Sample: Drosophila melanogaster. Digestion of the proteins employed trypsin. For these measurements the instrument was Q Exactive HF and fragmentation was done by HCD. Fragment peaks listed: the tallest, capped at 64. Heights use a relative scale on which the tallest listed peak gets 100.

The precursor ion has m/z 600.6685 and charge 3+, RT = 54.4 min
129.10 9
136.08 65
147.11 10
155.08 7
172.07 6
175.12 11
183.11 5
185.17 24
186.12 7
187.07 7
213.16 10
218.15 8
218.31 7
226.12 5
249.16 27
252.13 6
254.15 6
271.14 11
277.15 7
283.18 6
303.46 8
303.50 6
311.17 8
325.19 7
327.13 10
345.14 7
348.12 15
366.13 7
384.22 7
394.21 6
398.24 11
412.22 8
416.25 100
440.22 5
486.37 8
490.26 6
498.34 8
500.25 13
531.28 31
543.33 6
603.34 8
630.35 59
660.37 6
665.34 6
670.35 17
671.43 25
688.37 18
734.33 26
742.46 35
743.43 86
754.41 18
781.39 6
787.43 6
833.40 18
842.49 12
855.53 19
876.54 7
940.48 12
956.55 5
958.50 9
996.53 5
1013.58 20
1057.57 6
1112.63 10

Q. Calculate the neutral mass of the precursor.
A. 1798.984 Da, calculated as (m/z − 1.00728) × 3.

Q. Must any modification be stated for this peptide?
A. Modifications to report: none.

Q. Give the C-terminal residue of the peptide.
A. Residue: lysine (K).

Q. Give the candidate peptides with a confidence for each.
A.
1) LYTGPGVVGNVLVDPTAK, high

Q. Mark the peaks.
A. y1-H2O at 129.10, immonium Y at 136.08, y1 at 147.11, internal GP at 155.08, internal GN at 172.07, internal VL-CO at 185.17, internal VL at 213.16, y2 at 218.15, a2 at 249.16, internal PGV at 254.15, internal VGN at 271.14, b2 at 277.15, internal GPGV at 311.17, internal GNVL at 384.22, y4-H2O at 398.24, y4 at 416.25, y5 at 531.28, y6 at 630.35, a7 at 660.37, b7-H2O at 670.35, b7 at 688.37, y7 at 743.43, b8 at 787.43, y8 at 842.49, b10-H2O at 940.48, y9 at 956.55, b10 at 958.50, y10-NH3 at 996.53, y10 at 1013.58, b11 at 1057.57, y11 at 1112.63

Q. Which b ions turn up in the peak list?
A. b2, b7, b8, b10 and b11.